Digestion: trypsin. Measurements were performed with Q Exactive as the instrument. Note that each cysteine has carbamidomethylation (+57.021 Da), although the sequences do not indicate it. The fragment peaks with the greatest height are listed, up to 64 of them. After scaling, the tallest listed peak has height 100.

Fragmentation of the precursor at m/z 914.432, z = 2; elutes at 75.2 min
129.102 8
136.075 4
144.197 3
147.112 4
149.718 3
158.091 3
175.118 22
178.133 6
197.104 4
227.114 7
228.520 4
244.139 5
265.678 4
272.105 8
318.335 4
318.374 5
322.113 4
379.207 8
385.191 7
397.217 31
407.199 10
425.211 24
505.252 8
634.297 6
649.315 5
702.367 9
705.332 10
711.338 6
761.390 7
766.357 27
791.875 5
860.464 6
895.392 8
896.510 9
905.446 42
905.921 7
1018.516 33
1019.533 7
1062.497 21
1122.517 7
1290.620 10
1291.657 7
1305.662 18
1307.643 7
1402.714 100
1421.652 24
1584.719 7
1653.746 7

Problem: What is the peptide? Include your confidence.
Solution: SRYPAMNIEPMAYER (high, 99%)

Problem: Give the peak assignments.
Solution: [(136.08, "imm(Y)"), (158.09, "y1-NH3"), (175.12, "y1"), (227.11, "b2-NH3"), (244.14, "b2"), (379.21, "a3"), (407.20, "b3"), (711.34, "y12 2+"), (766.36, "y6"), (895.39, "y7"), (905.92, "prec-NH3 2+"), (1062.50, "b9"), (1122.52, "y9"), (1290.62, "b11"), (1421.65, "y12"), (1584.72, "y13"), (1653.75, "b14")]

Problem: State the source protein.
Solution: NDUFB6 (MEDL_17043, A0A8S3R5L2), residues 32 to 46.

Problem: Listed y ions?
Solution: y1, y6, y7, y9, y12 and y13.